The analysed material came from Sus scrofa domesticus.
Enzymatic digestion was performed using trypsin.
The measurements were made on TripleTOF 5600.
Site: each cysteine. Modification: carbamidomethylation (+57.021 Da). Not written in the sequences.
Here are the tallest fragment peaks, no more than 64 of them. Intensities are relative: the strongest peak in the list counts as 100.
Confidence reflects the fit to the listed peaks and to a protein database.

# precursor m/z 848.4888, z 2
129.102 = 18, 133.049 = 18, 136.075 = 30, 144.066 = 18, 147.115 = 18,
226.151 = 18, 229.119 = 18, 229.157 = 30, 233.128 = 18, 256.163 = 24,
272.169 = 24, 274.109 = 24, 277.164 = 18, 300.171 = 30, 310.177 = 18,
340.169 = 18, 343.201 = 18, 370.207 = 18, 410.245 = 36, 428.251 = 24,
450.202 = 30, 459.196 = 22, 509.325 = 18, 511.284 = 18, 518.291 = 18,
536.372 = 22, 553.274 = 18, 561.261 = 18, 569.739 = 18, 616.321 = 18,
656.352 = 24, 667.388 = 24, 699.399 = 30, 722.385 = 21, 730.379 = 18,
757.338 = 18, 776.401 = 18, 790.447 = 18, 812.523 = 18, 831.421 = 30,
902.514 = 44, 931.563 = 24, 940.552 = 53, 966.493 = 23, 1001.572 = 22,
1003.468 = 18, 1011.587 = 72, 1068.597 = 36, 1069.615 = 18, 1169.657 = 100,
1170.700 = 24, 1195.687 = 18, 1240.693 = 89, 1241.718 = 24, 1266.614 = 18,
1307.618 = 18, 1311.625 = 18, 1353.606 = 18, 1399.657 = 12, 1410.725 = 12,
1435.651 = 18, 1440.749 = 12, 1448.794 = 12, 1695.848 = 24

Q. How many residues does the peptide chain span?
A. Peptide length = 17 residues.

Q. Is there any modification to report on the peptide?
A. No, none.

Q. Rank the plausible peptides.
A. GVVSLATGAGAIYLLYK, 99%

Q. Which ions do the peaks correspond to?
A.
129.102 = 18 a2, 133.049 = 18 n/a, 136.075 = 30 immonium Y, 144.066 = 18 n/a, 147.115 = 18 y1,
226.151 = 18 n/a, 229.119 = 18 n/a, 229.157 = 30 n/a, 233.128 = 18 n/a, 256.163 = 24 b3,
272.169 = 24 n/a, 274.109 = 24 n/a, 277.164 = 18 n/a, 300.171 = 30 n/a, 310.177 = 18 y2,
340.169 = 18 n/a, 343.201 = 18 b4, 370.207 = 18 n/a, 410.245 = 36 n/a, 428.251 = 24 n/a,
450.202 = 30 n/a, 459.196 = 22 n/a, 509.325 = 18 n/a, 511.284 = 18 n/a, 518.291 = 18 n/a,
536.372 = 22 n/a, 553.274 = 18 n/a, 561.261 = 18 n/a, 569.739 = 18 n/a, 616.321 = 18 n/a,
656.352 = 24 n/a, 667.388 = 24 b8-H2O, 699.399 = 30 y5, 722.385 = 21 n/a, 730.379 = 18 n/a,
757.338 = 18 n/a, 776.401 = 18 n/a, 790.447 = 18 n/a, 812.523 = 18 n/a, 831.421 = 30 n/a,
902.514 = 44 n/a, 931.563 = 24 n/a, 940.552 = 53 y8, 966.493 = 23 n/a, 1001.572 = 22 n/a,
1003.468 = 18 n/a, 1011.587 = 72 y9, 1068.597 = 36 y10, 1069.615 = 18 n/a, 1169.657 = 100 y11,
1170.700 = 24 n/a, 1195.687 = 18 n/a, 1240.693 = 89 y12, 1241.718 = 24 n/a, 1266.614 = 18 n/a,
1307.618 = 18 n/a, 1311.625 = 18 n/a, 1353.606 = 18 n/a, 1399.657 = 12 n/a, 1410.725 = 12 n/a,
1435.651 = 18 n/a, 1440.749 = 12 n/a, 1448.794 = 12 n/a, 1695.848 = 24 n/a